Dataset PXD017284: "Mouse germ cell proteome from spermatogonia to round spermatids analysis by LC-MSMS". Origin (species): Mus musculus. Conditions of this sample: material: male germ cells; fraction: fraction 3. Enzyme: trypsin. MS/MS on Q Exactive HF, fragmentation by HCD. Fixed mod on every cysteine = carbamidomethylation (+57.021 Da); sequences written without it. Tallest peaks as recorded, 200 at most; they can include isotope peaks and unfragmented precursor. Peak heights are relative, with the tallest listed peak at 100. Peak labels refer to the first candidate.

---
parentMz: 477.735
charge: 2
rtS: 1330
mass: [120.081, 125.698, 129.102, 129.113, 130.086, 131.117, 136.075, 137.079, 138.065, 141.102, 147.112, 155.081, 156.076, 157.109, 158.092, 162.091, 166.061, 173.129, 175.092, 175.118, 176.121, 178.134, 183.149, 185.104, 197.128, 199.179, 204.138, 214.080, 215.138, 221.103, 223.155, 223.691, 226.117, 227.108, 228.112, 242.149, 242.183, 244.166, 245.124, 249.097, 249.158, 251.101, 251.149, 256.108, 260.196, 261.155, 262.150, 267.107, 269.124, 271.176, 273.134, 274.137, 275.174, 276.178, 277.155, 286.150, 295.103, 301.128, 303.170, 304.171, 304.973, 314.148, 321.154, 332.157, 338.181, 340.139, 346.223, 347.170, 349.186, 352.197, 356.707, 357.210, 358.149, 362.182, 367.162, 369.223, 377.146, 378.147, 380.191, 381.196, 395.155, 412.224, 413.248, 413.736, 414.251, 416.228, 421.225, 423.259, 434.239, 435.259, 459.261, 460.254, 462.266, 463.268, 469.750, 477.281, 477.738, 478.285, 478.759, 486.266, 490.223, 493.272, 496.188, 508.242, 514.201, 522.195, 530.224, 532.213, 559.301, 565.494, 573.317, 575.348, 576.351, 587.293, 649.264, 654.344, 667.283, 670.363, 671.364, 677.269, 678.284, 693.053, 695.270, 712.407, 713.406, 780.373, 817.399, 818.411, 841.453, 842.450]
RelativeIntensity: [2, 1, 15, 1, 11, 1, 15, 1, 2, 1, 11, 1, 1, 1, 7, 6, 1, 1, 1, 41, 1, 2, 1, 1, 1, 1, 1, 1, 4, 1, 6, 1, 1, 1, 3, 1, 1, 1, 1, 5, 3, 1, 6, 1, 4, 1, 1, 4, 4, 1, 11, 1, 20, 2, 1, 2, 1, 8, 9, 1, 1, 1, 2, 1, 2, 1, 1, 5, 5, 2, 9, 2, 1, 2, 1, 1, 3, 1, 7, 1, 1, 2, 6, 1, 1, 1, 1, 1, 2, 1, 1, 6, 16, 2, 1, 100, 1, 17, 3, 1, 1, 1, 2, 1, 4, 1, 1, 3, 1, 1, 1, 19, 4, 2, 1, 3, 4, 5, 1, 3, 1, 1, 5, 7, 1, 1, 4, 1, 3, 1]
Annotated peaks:
- 129.102: y1-18
- 136.075: imm(Y)
- 130.086: y1-17
- 273.134: a2
- 147.112: y1
- 301.128: b2
- 695.270: b6
- 514.201: b5-18
- 260.196: y2
- 667.283: a6
- 817.399: y7
- 532.213: b5
- 677.269: b6-18
- 654.344: y6
- 340.139: b3-18
- 137.079: imm(Y) 13C
- 274.137: a2 13C
- 358.149: b3
- 423.259: y3
- 477.738: precursor^2
- 242.183: y2-18
- 395.155: internal YGSS
Likeliest peptide: HYGSSYLK
Confidence: 99%
Modified residues: none | Theoretical neutral mass: 953.4607 Da | Share of listed intensity explained: 21% | Protein: AFG2-interacting ribosome maturation factor (Airim, Q499E6) | Observed mass: 953.455 Da | Residues whose order the peaks leave open: none